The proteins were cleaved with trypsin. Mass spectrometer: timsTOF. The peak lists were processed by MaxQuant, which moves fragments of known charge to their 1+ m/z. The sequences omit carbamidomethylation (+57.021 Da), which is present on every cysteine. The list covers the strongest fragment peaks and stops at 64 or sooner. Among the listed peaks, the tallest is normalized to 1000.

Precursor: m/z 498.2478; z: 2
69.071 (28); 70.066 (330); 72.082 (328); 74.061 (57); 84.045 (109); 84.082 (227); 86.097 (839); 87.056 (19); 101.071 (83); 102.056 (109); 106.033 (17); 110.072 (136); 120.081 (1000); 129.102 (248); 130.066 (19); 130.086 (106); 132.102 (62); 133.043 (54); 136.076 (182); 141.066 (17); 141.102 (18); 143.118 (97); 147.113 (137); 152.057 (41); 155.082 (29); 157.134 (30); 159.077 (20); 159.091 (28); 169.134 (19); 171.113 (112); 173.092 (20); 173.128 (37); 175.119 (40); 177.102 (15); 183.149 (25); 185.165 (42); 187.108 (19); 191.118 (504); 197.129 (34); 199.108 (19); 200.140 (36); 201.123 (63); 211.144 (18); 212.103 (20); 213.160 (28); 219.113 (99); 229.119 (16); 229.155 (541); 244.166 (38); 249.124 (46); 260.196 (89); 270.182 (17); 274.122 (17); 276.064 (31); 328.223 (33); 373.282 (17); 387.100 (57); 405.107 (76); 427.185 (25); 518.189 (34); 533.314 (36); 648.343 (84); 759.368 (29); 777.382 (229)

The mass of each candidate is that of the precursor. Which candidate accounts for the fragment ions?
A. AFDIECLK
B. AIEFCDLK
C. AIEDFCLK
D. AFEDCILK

The answer is D, AFEDCILK. Totals of matched b and y ions: 4 for A, 2 for B, 2 for C and 7 for D.

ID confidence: 99%
Peak labels: 84.05 -> immonium E-H2O, 84.08 -> immonium K-NH3, 86.10 -> immonium L/I, 102.06 -> immonium E, 120.08 -> immonium F, 129.10 -> y1-H2O, 130.09 -> y1-NH3, 133.04 -> immonium C(cam), 147.11 -> y1, 191.12 -> a2, 219.11 -> b2, 260.20 -> y2, 274.12 -> internal-CI, 276.06 -> internal-DC, 373.28 -> y3, 387.10 -> internal-EDC-H2O, 405.11 -> internal-EDC, 518.19 -> internal-EDCI, 533.31 -> y4, 648.34 -> y5, 759.37 -> y6-H2O, 777.38 -> y6